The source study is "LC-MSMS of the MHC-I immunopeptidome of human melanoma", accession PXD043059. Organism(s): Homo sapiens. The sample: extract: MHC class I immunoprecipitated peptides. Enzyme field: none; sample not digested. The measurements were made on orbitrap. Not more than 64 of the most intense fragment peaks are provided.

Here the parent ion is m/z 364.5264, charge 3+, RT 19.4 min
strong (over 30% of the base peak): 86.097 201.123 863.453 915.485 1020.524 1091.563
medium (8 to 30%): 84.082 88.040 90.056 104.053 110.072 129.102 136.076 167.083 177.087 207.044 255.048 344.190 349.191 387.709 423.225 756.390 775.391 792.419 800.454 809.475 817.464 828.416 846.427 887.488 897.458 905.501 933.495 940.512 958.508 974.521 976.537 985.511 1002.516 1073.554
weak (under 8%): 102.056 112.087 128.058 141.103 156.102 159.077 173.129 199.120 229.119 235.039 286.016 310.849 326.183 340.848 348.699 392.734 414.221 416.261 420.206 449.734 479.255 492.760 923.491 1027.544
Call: DIMRRKDSA
Match confidence: 99%
Mass error: +1.9 ppm; Share of listed intensity explained: 59%; Measured neutral mass: 1090.557 Da; Order not fixed by the main ion series: M3-R5
Identified fragments: {"immonium K-NH3": 84.082, "immonium L/I": 86.097, "a1": 88.040, "y1": 90.056, "immonium M": 104.053, "immonium R-NH3": 112.087, "y2-H2O": 159.077, "y2": 177.087, "a2": 201.123, "b2": 229.119, "y8^3": 326.183, "y4": 420.206, "y7-H2O^2": 423.225, "b7-NH3^2": 449.734, "b8-H2O^2": 492.760, "b6": 800.454, "y7-NH3": 846.427, "y7": 863.453, "a7": 887.488, "b7": 915.485, "a8": 974.521, "y8": 976.537, "b8": 1002.516, "precursor": 1091.563}